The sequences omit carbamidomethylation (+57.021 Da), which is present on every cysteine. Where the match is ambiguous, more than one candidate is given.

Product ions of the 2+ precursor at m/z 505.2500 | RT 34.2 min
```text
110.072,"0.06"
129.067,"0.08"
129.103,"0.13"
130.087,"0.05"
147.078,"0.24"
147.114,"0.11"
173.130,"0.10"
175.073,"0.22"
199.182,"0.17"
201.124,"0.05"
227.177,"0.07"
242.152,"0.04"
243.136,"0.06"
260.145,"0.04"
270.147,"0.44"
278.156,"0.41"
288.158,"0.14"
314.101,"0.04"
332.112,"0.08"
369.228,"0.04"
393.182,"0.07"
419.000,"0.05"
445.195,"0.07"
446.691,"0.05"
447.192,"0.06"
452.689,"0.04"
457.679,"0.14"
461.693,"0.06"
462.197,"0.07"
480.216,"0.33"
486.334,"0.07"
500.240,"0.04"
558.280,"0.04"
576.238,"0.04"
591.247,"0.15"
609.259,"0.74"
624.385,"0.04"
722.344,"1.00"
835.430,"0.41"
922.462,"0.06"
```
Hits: {"SSLLESDMK": "99%"}
Mods: none
Calculated monoisotopic mass: 1008.4798 Da
Mass error: +5.6 ppm
Share of listed intensity explained: 85%
Bond coverage: 8 of 8
Protein match: Nuclear valosin-containing protein-like (NVL, O15381)
Location: 210-218
Measured neutral mass: 1008.485 Da
Residues whose order the peaks leave open: none
Identified fragments: y1-H2O (129.103), y1-NH3 (130.087), a2 (147.078), y1 (147.114), internal-SL-CO (173.130), b2 (175.073), internal-LL-CO (199.182), internal-SL (201.124), internal-LL (227.177), internal-LE (243.136), y2-H2O (260.145), b3-H2O (270.147), y2 (278.156), b3 (288.158), internal-ESD-H2O (314.101), internal-ESD (332.112), y3 (393.182), internal-LESD (445.195), y4 (480.216), y5-H2O (591.247), y5 (609.259), y6 (722.344), y7 (835.430), y8 (922.462)

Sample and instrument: The sample comes from Homo sapiens. Dissociation method: HCD.